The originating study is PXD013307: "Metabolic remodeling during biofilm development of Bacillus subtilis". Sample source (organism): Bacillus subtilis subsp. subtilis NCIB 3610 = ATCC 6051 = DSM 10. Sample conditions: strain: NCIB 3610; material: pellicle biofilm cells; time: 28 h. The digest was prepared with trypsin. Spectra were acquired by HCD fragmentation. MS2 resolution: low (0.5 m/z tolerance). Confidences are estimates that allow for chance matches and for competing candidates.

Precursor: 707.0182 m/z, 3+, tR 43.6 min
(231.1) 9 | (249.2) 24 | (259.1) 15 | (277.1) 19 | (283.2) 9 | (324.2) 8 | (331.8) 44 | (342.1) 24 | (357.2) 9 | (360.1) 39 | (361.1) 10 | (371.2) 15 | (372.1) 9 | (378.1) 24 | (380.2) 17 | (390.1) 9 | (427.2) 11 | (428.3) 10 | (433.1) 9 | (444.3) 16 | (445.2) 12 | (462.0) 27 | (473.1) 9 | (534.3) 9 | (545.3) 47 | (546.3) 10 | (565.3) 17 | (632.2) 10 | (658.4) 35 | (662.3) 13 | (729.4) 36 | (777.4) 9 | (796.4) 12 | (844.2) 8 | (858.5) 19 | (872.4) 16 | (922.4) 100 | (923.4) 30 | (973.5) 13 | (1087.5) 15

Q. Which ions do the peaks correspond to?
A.
  545.3 y5
  331.8 b6++
  729.4 y7
  658.4 y6
  858.5 y8
  380.2 b7++
  872.4 b8
  444.3 y4
  1087.5 y10
  662.3 b6
  973.5 y9
  427.2 y4-NH3
  546.3 y5 iso1
  283.2 b5++
  324.2 b2

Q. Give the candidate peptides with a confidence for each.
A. WHSGPPPLC[+57.0215]NDEAITGLVR 99%

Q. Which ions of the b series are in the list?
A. b2, b5, b6, b7 and b8.

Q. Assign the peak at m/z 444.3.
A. Ion y4 is the peak at m/z 444.3: the last 4 residues (GLVR), charge 1+.

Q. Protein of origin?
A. N-acetyl-L-cysteine deacetylase (sndA, O34980), residues 317 to 335.

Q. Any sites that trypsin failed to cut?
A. No missed sites.